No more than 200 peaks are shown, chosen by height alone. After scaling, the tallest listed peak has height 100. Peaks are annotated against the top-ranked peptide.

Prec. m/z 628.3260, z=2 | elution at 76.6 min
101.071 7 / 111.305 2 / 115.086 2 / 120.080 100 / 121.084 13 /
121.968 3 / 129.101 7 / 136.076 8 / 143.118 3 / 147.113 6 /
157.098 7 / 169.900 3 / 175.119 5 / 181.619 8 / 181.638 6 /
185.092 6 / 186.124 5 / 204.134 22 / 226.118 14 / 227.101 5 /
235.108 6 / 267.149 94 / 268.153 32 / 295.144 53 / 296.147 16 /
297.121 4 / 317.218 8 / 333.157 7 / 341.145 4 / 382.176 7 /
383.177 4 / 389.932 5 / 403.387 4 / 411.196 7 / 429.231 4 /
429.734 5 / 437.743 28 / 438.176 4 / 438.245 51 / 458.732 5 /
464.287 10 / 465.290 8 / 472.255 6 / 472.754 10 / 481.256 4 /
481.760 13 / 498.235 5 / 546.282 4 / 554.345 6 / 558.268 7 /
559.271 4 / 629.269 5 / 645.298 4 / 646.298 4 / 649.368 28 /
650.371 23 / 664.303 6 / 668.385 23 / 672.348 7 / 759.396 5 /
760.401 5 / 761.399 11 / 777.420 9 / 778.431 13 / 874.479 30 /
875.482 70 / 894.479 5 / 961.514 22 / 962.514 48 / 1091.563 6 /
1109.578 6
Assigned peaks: imm(Q) = 101.071 | imm(F) = 120.080 | imm(F) isotope = 121.084 | y1-H2O = 129.101 | y1 = 147.113 | internal SP-CO = 157.098 | internal SP = 185.092 | y2-H2O = 186.124 | y2 = 204.134 | internal PQ = 226.118 | internal FS = 235.108 | a2 = 267.149 | a2 isotope = 268.153 | b2 = 295.144 | b2 isotope = 296.147 | y3 = 317.218 | internal GQF = 333.157 | b3 = 382.176 | internal PQGQ = 411.196 | y8-NH3++ = 429.231 | y8++ = 437.743 | y4 = 464.287 | y9-H2O++ = 472.255 | y9++ = 481.256 | y10-NH3++ = 546.282 | internal PQGQF = 558.268 | internal PQGQF isotope = 559.271 | y6 = 649.368 | y6 isotope = 650.371 | b6 = 664.303 | y7-NH3 = 760.401 | y7 = 777.420 | y8 = 874.479 | y9 = 961.514 | y10-NH3 = 1091.563
Sequence: FFSPQGQFLGK
Posterior probability: 0.99
Next best: n/a
PTMs: none
Elemental formula: C61H86N14O15
Matched intensity: 62%
Measured neutral mass: 1254.637 Da
Cleavage: one end was not made by the enzyme
Order not shown by the fragments: none

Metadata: The biological material was derived from Arabidopsis thaliana. The proteins were cleaved with trypsin. Note that the data were acquired on Orbitrap Fusion with HCD fragmentation.